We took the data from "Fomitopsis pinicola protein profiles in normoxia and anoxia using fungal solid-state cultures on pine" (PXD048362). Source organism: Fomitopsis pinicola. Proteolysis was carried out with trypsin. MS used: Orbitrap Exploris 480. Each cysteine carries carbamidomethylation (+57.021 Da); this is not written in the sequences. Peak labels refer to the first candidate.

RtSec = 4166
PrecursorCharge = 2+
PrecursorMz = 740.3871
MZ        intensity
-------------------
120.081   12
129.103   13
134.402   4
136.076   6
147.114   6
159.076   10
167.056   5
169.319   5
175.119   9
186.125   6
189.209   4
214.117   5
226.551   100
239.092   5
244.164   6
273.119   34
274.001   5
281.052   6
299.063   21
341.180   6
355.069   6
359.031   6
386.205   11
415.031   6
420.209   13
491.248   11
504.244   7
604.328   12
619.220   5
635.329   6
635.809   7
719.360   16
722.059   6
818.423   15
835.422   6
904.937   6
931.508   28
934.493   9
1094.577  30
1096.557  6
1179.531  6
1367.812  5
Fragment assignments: 129.103 y1-H2O | 136.076 imm Y | 147.114 y1 | 159.076 b2 | 273.119 b3 | 386.205 b4 | 420.209 y4 | 491.248 y5 | 604.328 y6 | 719.360 y7 | 818.423 y8 | 931.508 y9 | 1094.577 y10
Candidate: TGNLYLVDLAGSEK (prob. 99%)
PTMs: none
Chemical formula: C65H106N16O23
Calculated mass: 1478.7617 Da
Explained intensity: 42%
Cleavages seen: 10 of 13
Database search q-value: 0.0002
Precursor neutral mass: 1478.760 Da
Residues the ladder does not order: T1-G2, G11-E13